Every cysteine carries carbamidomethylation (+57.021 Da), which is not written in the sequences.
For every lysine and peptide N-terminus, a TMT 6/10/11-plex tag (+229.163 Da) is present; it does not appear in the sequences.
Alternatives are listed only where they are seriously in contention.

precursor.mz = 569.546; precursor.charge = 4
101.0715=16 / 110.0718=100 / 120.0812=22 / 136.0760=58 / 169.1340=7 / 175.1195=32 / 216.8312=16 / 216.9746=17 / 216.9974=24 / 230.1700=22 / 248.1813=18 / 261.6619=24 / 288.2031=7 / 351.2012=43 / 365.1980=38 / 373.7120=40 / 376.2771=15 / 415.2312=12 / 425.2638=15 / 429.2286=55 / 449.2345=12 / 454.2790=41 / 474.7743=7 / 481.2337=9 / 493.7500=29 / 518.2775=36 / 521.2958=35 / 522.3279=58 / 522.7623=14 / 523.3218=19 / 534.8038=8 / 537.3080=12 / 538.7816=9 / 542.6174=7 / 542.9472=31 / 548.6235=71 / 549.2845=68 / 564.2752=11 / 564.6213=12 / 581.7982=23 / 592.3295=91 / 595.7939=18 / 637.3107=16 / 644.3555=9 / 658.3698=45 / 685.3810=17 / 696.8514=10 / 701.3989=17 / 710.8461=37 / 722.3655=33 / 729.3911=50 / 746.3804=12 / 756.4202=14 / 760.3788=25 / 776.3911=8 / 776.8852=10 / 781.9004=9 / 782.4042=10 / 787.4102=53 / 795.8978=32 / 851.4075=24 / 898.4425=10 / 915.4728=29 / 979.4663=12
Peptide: HEEHERPEFVAYPHLR
Confidence: very high
Elemental formula: C100[13C]4H152N29[15N]O28
Share of listed intensity explained: 26%
Cleavages seen: 8 of 15
Precursor neutral mass: 2274.155 Da
Stretches of unproven order: H1-E8
Identified fragments:
101.0715=16 unassigned / 110.0718=100 immonium H / 120.0812=22 immonium F / 136.0760=58 immonium Y / 169.1340=7 unassigned / 175.1195=32 y1 / 216.8312=16 unassigned / 216.9746=17 unassigned / 216.9974=24 unassigned / 230.1700=22 cleaved tag / 248.1813=18 unassigned / 261.6619=24 y4^2+ / 288.2031=7 y2 / 351.2012=43 unassigned / 365.1980=38 unassigned / 373.7120=40 unassigned / 376.2771=15 unassigned / 415.2312=12 unassigned / 425.2638=15 y3 / 429.2286=55 unassigned / 449.2345=12 unassigned / 454.2790=41 unassigned / 474.7743=7 unassigned / 481.2337=9 unassigned / 493.7500=29 unassigned / 518.2775=36 unassigned / 521.2958=35 unassigned / 522.3279=58 unassigned / 522.7623=14 unassigned / 523.3218=19 unassigned / 534.8038=8 unassigned / 537.3080=12 unassigned / 538.7816=9 unassigned / 542.6174=7 unassigned / 542.9472=31 unassigned / 548.6235=71 unassigned / 549.2845=68 unassigned / 564.2752=11 b7-NH3^2+ / 564.6213=12 unassigned / 581.7982=23 unassigned / 592.3295=91 unassigned / 595.7939=18 unassigned / 637.3107=16 b8^2+ / 644.3555=9 unassigned / 658.3698=45 unassigned / 685.3810=17 y5 / 696.8514=10 unassigned / 701.3989=17 unassigned / 710.8461=37 b9^2+ / 722.3655=33 unassigned / 729.3911=50 unassigned / 746.3804=12 unassigned / 756.4202=14 y6 / 760.3788=25 b10^2+ / 776.3911=8 unassigned / 776.8852=10 unassigned / 781.9004=9 unassigned / 782.4042=10 unassigned / 787.4102=53 unassigned / 795.8978=32 b11^2+ / 851.4075=24 unassigned / 898.4425=10 unassigned / 915.4728=29 unassigned / 979.4663=12 unassigned

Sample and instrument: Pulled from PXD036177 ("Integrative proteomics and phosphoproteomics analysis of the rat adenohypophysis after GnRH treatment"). Sample species: Rattus norvegicus. Conditions of this sample: material: adenohypophysis; multiplexed conditions: negative control and GnRH (gonadorelin) treated. Digested with trypsin. Fragmentation: HCD; instrument: Q Exactive HF.